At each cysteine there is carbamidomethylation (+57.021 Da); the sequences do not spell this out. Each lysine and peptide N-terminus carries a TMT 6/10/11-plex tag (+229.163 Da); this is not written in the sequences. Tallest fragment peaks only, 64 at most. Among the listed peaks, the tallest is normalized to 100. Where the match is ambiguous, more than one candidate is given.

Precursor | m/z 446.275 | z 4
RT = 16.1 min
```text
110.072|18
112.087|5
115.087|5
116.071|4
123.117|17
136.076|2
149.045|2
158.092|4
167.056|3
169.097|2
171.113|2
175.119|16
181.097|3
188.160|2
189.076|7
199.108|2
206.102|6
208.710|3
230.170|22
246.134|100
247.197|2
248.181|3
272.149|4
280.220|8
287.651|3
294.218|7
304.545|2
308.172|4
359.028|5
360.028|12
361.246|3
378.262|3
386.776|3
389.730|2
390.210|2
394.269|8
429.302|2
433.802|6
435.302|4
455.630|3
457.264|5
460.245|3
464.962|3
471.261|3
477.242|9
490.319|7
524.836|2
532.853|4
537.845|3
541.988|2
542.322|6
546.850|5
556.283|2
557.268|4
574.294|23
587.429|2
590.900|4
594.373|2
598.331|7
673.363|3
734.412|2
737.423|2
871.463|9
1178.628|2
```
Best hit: KPARPTVPSSQR
Confidence: firm
Modifications: only the fixed ones
Calculated mass: 1781.0677 Da
Intensity explained: 31%
Cleavages seen: 8 of 11
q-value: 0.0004
Labelled peaks: 112.087 -> Imm-R-NH3, 158.092 -> y(1)-NH3, 175.119 -> y(1), 230.170 -> whole tag, 287.651 -> y(5)++, 294.218 -> b(1)++, 304.545 -> b(4)+++, 378.262 -> b(3)++, 390.210 -> y(3), 464.962 -> b(9)+++, 477.242 -> y(4), 546.850 -> b(6)-NH3++, 556.283 -> y(5)-H2O, 557.268 -> y(5)-NH3, 574.294 -> y(5), 587.429 -> b(1), 598.331 -> y(11)++, 673.363 -> y(6), 871.463 -> y(8), 1178.628 -> y(11)-NH3

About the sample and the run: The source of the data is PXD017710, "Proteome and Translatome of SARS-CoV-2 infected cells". The origin of the sample is Homo sapiens. Conditions of this sample: run type: fraction series; material: cells; fraction: 8. The proteins had been digested by trypsin. Precursors were fragmented using HCD; instrument: Q Exactive HF.